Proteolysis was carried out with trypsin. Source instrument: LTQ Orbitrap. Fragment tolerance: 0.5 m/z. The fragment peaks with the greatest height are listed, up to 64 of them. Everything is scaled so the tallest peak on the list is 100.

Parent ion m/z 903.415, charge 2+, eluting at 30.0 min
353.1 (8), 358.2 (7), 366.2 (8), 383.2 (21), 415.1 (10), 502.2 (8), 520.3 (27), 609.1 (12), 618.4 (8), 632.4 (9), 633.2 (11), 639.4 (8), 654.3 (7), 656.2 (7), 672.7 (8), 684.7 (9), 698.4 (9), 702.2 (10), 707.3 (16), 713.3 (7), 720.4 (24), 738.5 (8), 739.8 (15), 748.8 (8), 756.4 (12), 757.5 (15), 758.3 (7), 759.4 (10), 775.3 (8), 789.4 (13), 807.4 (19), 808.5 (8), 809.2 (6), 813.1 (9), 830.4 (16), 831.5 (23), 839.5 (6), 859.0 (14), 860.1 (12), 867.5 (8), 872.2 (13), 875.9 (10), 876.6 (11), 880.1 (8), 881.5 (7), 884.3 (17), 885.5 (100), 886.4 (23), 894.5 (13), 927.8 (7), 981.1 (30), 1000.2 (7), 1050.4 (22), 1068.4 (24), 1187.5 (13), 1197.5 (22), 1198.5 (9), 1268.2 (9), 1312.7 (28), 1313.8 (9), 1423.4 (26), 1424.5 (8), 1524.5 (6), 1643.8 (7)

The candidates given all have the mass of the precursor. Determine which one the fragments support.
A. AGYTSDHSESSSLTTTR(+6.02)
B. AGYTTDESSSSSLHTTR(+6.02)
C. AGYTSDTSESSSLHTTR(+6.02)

B

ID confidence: 0.99
Peak identities: {"y12": 1312.7, "y4": 520.3, "b14": 1423.4, "y6": 720.4, "y10 or b11-18": 1068.4, "y11": 1197.5, "y3": 383.2, "y7": 807.4, "a9": 884.3, "y13^2+": 707.3, "y7-18": 789.4, "b6": 609.1, "y5": 633.2, "y11 13C": 1198.5, "y12 13C": 1313.8, "b7": 738.5, "y7 13C": 808.5, "b14 13C": 1424.5, "y4-18": 502.2, "y3-17": 366.2, "y15^2+": 839.5, "b15": 1524.5}